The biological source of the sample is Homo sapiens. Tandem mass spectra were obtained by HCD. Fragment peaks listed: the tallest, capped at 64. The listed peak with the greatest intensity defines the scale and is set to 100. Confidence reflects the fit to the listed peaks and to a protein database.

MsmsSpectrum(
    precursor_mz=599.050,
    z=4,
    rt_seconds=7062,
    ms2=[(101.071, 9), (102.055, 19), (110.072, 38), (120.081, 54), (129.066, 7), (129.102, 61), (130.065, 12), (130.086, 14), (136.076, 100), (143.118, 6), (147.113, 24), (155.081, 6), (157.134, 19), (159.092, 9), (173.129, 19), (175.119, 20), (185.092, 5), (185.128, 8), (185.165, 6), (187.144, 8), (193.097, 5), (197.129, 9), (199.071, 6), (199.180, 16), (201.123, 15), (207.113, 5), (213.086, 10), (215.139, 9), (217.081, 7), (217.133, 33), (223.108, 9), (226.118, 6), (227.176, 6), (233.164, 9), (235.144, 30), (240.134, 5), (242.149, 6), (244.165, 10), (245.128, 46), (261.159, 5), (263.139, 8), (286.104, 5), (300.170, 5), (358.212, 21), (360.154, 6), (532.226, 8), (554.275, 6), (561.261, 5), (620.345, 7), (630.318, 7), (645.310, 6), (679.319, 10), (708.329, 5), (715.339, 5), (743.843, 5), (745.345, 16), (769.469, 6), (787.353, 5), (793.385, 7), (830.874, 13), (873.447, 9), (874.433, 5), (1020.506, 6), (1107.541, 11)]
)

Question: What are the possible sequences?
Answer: VYPFIISSESYSFKDTSTGHK
Probability: 0.99
Competing matches: none

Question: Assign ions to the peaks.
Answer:
- imm E, 102.055
- imm H, 110.072
- imm F, 120.081
- y1-18, 129.102
- y1-17, 130.086
- imm Y, 136.076
- y1, 147.113
- int. IS-28, 173.129
- int. SE-18, 199.071
- int. II-28, 199.180
- int. IS, 201.123
- int. SE, 217.081
- int. II, 227.176
- int. FI-28, 233.164
- a2, 235.144
- b2-18, 245.128
- int. FI, 261.159
- b2, 263.139
- int. PFI, 358.212
- y10(2+), 554.275
- b5, 620.345
- y6, 630.318
- y12(2+), 679.319
- y13(2+), 743.843
- y7, 745.345
- y14(2+), 787.353
- y15(2+), 830.874
- y8, 873.447
- y9, 1020.506
- y10, 1107.541